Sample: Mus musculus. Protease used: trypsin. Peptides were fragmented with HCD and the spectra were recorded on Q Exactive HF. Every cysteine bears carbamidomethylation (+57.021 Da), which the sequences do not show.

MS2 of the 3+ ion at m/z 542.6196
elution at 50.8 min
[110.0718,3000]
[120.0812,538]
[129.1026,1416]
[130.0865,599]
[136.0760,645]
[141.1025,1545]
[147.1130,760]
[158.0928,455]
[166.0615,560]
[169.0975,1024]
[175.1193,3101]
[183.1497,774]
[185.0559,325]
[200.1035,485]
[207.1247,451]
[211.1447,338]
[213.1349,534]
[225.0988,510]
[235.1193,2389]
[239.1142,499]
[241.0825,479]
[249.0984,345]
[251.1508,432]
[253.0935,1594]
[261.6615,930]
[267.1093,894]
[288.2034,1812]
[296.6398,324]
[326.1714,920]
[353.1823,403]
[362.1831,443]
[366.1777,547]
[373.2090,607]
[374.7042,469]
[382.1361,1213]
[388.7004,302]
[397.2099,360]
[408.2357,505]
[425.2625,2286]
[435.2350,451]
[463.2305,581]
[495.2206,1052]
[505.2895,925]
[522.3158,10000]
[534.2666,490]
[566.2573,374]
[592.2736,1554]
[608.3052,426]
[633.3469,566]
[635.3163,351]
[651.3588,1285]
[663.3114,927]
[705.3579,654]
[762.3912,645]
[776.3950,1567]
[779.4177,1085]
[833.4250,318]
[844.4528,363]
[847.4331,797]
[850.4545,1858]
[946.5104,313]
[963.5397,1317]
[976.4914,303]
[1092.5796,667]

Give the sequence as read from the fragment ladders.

Precursor: m/z 542.6196; charge: 3+; neutral mass: 1624.837 Da.

y ladder (C-terminus first), start = water + proton (19.018):
y1 175.1193: +156.1015 = R
y2 288.2034: +113.0841 = L/I
y3 425.2625: +137.0591 = H
y4 522.3158: +97.0533 = P
y5 651.3588: +129.0430 = E
y6 779.4177: +128.0589 = Q
y7 850.4545: +71.0368 = A
y8 963.5397: +113.0852 = L/I
y9 1092.5796: +129.0399 = E
From the last y ion to the intact peptide (MH+): 533.26 = residues not identified by this step

b ions read from the N-terminal end; the starting point is a proton (1.007):
b2 169.0975: +168.0902 = a gap, perhaps A + P
b4 397.2099: +228.1124 = a gap, perhaps D + L/I, or E + V, or M + P
b5 534.2666: +137.0567 = H
b6 663.3114: +129.0448 = E
b7 776.3950: +113.0836 = L/I
b8 847.4331: +71.0381 = A

These singly charged ions give only part of the sequence: <168.0902><228.1124>HELAQEPHLR. Each L may be isoleucine.

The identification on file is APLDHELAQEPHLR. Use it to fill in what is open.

168.0902 = AP (calculated 168.090)
228.1124 = LD (calculated 228.111)
Total: 1624.832 Da calculated, 1624.837 Da from the precursor.

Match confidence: 0.99
Assignments: 522.32 y4; 175.12 y1; 110.07 imm H; 235.12 int PH; 425.26 y3; 850.45 y7; 288.20 y2; 253.09 int DH; 776.40 b7; 592.27 int PLDHE; 141.10 a2; 963.54 y8; 651.36 y5; 382.14 int DHE; 779.42 y6; 495.22 int LDHE; 169.10 b2; 261.66 y4^2+; 663.31 b6; 505.29 y4-NH3; 326.17 int PLD; 267.11 int HE; 847.43 b8; 183.15 int PL-CO; 1092.58 y9; 705.36 int PLDHEL; 762.39 y6-NH3; 463.23 int PLDH; 633.35 y5-H2O; 366.18 int LDH; 213.13 y3^2+; 225.10 int DH-CO; 408.24 y3-NH3; 239.11 int HE-CO; 534.27 b5; 200.10 int AQ; 158.09 y1-NH3; 207.12 int PH-CO; 251.15 int HL; 397.21 b4; 635.32 a6; 249.10 int HE-H2O; 211.14 int PL; 833.43 y7-NH3; 946.51 y8-NH3; 388.70 b7^2+